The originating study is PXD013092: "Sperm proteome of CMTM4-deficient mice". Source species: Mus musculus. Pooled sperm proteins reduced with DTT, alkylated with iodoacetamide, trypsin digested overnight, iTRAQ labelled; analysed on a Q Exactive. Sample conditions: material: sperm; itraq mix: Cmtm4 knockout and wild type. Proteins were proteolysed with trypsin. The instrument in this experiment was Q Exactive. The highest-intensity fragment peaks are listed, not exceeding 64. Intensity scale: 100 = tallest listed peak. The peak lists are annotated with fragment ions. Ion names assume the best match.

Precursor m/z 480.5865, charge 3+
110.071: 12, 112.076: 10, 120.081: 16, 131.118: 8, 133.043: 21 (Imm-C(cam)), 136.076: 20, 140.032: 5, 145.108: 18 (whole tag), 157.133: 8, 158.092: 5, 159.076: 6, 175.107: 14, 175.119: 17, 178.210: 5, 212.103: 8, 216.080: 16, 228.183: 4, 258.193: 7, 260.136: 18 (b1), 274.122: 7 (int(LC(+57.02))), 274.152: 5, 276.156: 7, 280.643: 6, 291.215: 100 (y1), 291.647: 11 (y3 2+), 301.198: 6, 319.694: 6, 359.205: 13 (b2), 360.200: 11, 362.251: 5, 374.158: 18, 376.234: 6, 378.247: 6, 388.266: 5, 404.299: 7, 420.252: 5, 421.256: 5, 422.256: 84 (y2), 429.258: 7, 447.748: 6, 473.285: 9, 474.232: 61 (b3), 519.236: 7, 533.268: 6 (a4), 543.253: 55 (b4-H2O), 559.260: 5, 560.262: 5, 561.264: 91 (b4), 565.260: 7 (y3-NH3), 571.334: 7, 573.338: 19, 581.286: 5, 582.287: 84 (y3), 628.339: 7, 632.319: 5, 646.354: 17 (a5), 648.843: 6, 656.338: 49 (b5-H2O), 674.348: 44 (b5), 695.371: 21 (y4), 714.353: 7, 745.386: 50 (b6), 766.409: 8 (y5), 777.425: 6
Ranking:
* (+144.10)-DVDSLALC(+57.02)MK(+144.10) (0.99)
PTMs: an iTRAQ 4-plex tag on the N-terminus, carbamidomethylation on C8 and an iTRAQ 4-plex tag on K10
Precursor mass error: -1.9 ppm
Share of listed intensity explained: 68%
Bonds covered: 9 of 9
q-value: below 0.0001
Organism: Mus musculus
Residues the ladder does not order: none